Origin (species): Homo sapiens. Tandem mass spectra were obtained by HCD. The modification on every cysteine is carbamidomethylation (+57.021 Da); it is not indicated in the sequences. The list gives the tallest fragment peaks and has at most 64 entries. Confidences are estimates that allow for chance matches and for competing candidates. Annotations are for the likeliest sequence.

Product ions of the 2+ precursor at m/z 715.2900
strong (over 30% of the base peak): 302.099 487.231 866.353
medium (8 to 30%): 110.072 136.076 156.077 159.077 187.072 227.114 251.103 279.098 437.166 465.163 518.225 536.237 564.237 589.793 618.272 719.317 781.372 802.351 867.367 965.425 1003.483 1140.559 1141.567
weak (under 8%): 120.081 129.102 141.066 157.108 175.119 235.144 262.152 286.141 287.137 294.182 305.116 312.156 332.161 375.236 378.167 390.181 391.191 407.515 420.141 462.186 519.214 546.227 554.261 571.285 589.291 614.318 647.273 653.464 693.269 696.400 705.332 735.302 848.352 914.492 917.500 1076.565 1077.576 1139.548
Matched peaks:
ion	m/z
y(1)+ +H	156.077
y(2)+ +A	227.114
y(3)+ +Y	390.181
y(4)+ +P	487.231
y(5)+ +M	618.272
y(6)+ +T	719.317
y(7)+ +M(+15.99)	866.353
y(8)+ +V	965.425
b(2)+ +GE	187.072
b(3)+ +D	302.099
b(4)+ +Y	465.163
b(5)+ +V	564.237
y(7)-H2O+	848.352
b(6)-CH4SO+	647.273
a(2)+	159.077
a(4)+	437.166
a(5)+	536.237
internal-DY-CO	251.103
internal-DY	279.098
internal-PYA	332.161
internal-DYV	378.167
immonium H	110.072
immonium Y	136.076
Call: GEDYVM(+15.99)TMPYAH (prob. 0.99)
PTMs: oxidation on M6
Elemental formula: C62H88N14O21S2
Error: -2.5 ppm
Explained intensity: 65%
Source protein: Oxysterol-binding protein-related protein 8 (OSBPL8, Q9BZF1)
Protein's organism: Homo sapiens
Order taken from the database: G1-E2